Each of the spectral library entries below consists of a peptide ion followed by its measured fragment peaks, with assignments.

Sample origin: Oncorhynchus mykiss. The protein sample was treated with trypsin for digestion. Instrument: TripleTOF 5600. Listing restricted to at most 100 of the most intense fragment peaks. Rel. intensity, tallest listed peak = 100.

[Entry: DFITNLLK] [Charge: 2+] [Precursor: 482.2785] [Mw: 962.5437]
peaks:
m/z:200.143, h:2 | m/z:215.146, h:2 | m/z:216.099, h:14, annotation:int(TN) | m/z:217.099, h:5 | m/z:218.084, h:2 | m/z:228.139, h:2
m/z:235.109, h:88, annotation:a2 | m/z:236.116, h:3 | m/z:245.096, h:2, annotation:b2-18 | m/z:260.199, h:8, annotation:y2 | m/z:261.206, h:1 | m/z:263.104, h:25, annotation:b2
m/z:311.168, h:6 | m/z:329.182, h:19, annotation:int(ITN) | m/z:337.164, h:2 | m/z:373.284, h:2, annotation:y3 | m/z:376.181, h:2, annotation:b3 | m/z:414.274, h:5
m/z:424.250, h:2 | m/z:442.270, h:13, annotation:int(ITNL) | m/z:443.261, h:2 | m/z:486.343, h:2 | m/z:487.326, h:9, annotation:y4 | m/z:538.323, h:2
m/z:555.350, h:3 | m/z:570.362, h:3, annotation:y5-18 | m/z:571.341, h:2, annotation:y5-17 | m/z:588.369, h:83, annotation:y5 | m/z:601.374, h:3 | m/z:602.394, h:2
m/z:683.438, h:3, annotation:y6-18 | m/z:684.420, h:1, annotation:y6-17 | m/z:701.456, h:100, annotation:y6 | m/z:704.350, h:2, annotation:b6 | m/z:714.461, h:2 | m/z:715.461, h:5
m/z:858.489, h:2
Certainty: 99%

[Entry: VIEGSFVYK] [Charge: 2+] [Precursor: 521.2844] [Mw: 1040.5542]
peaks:
m/z:207.038, h:1 | m/z:207.121, h:1 | m/z:213.158, h:9, annotation:b2 | m/z:215.139, h:2, annotation:int(IE-28) | m/z:219.150, h:2 | m/z:223.156, h:2
m/z:235.110, h:2, annotation:int(SF) | m/z:243.111, h:1 | m/z:243.136, h:2, annotation:int(IE) | m/z:247.139, h:1 | m/z:251.152, h:1 | m/z:256.101, h:2
m/z:274.119, h:4 | m/z:281.055, h:4 | m/z:282.047, h:4 | m/z:292.140, h:2 | m/z:310.179, h:11, annotation:y2 | m/z:328.156, h:1
m/z:342.207, h:2, annotation:b3 | m/z:363.200, h:1 | m/z:375.164, h:3 | m/z:391.199, h:1, annotation:int(GSFV) | m/z:393.176, h:3 | m/z:403.162, h:3
m/z:404.176, h:1 | m/z:409.248, h:6, annotation:y3 | m/z:421.175, h:4, annotation:int(EGSF) | m/z:460.284, h:1 | m/z:475.218, h:2 | m/z:484.239, h:2
m/z:492.246, h:5 | m/z:502.237, h:2 | m/z:504.307, h:5 | m/z:512.232, h:2 | m/z:512.293, h:2 | m/z:526.262, h:1
m/z:556.320, h:3, annotation:y4 | m/z:665.330, h:1 | m/z:700.361, h:27, annotation:y6 | m/z:743.291, h:1 | m/z:764.399, h:2 | m/z:790.450, h:1
m/z:791.402, h:2 | m/z:791.453, h:2 | m/z:811.394, h:12, annotation:y7-18 | m/z:826.774, h:1 | m/z:829.405, h:100, annotation:y7 | m/z:830.422, h:9
m/z:894.431, h:1 | m/z:942.490, h:18, annotation:y8 | m/z:943.466, h:2
Certainty: 99%